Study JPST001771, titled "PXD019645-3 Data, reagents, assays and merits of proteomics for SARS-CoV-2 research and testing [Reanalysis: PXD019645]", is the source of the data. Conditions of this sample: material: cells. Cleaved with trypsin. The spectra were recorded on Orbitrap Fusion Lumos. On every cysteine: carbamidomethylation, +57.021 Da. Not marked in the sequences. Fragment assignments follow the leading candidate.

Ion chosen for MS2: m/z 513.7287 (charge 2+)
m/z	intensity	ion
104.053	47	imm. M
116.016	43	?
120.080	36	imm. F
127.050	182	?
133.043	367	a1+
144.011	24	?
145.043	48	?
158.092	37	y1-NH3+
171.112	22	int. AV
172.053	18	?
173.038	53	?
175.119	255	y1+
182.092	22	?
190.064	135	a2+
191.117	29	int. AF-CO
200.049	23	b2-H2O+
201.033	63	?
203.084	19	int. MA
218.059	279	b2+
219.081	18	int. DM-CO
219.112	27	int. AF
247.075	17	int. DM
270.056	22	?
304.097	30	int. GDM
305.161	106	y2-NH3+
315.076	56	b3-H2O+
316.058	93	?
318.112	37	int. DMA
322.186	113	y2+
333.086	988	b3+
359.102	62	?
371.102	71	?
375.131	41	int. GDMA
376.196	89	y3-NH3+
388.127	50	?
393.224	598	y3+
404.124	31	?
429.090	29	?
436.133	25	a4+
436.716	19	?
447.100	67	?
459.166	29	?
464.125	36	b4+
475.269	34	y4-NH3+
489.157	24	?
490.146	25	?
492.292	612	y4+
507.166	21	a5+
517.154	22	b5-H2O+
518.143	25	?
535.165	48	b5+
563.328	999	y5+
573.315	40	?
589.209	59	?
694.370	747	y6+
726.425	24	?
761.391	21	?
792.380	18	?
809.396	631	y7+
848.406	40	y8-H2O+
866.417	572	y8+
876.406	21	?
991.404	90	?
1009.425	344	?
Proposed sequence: CGDMAVAFR (confidence 0.99)
Modifications: only the fixed ones
Calculated monoisotopic mass: 1025.4423 Da
Intensity explained: 82%
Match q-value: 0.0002
Stretches of unproven order: none